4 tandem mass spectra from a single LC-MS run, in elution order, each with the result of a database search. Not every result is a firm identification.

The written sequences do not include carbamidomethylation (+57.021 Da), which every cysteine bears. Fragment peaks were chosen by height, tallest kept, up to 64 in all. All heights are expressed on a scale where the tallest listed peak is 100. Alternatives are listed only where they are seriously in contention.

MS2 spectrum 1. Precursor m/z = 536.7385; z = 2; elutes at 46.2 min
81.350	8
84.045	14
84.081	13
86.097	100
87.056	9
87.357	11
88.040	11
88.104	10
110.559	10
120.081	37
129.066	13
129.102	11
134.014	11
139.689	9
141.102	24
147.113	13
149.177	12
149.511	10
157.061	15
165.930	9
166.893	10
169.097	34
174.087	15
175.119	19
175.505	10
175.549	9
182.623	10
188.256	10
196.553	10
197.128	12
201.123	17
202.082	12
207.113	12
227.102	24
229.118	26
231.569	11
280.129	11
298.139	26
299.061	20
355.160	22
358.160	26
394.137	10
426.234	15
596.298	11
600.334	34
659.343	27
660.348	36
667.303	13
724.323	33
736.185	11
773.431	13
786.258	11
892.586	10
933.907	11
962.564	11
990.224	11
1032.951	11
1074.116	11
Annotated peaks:
m/z 175.119: y1
m/z 667.303: y5
m/z 724.323: y6
m/z 202.082: b2
m/z 87.056: a1
m/z 174.087: a2
m/z 84.045: imm. E-H2O
m/z 120.081: imm. F
Possible identities:
1. NSFGESFER [fair, 70%]

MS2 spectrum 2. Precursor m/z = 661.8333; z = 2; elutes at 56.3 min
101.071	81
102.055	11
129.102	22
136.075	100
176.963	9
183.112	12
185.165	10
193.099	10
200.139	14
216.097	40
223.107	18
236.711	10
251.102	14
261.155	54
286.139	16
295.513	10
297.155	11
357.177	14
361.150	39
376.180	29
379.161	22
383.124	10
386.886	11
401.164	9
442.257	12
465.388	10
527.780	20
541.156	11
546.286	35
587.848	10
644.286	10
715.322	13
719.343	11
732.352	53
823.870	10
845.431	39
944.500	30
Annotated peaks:
m/z 261.155: y2
m/z 719.343: y6
m/z 129.102: y1-H2O
m/z 101.071: imm. Q
m/z 102.055: imm. E
Possible identities:
1. TEFLLNTDQNK [tentative, 50%]

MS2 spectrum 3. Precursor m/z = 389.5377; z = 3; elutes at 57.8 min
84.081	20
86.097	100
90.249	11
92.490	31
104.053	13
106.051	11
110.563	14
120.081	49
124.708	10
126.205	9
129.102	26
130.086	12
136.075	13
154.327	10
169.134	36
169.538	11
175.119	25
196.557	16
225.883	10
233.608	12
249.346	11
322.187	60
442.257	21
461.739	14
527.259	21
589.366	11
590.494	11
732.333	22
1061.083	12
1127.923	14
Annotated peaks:
m/z 175.119: y1
m/z 322.187: y2
m/z 461.739: y7^2+
m/z 527.259: y8^2+
m/z 86.097: imm. L/I
m/z 104.053: imm. M
m/z 120.081: imm. F
Possible identities:
1. LMSLREDFR [good, 85%]

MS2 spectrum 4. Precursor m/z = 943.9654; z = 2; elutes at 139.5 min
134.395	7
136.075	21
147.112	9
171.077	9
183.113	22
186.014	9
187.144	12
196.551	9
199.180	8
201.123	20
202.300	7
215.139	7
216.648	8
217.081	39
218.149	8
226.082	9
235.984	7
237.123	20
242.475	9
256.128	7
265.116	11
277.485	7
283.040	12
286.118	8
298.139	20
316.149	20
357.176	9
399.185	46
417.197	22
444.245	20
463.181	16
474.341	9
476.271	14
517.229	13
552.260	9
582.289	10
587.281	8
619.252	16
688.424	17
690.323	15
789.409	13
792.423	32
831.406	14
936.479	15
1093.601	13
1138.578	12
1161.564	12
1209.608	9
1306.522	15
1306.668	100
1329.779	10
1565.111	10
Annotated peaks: nothing assigned
Possible identities: not identified

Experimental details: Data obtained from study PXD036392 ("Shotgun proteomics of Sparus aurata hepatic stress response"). Biological source: Sparus aurata. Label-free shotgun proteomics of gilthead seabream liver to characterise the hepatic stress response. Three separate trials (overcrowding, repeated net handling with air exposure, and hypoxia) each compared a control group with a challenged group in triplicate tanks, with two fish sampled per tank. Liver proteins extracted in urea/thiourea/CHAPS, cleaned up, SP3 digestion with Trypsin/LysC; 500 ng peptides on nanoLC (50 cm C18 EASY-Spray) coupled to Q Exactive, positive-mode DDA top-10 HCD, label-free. Recorded for this sample: material: liver; trial: overcrowding; time: 54 days. For digestion, trypsin was used. The mass spectrometer used for acquisition was Q Exactive.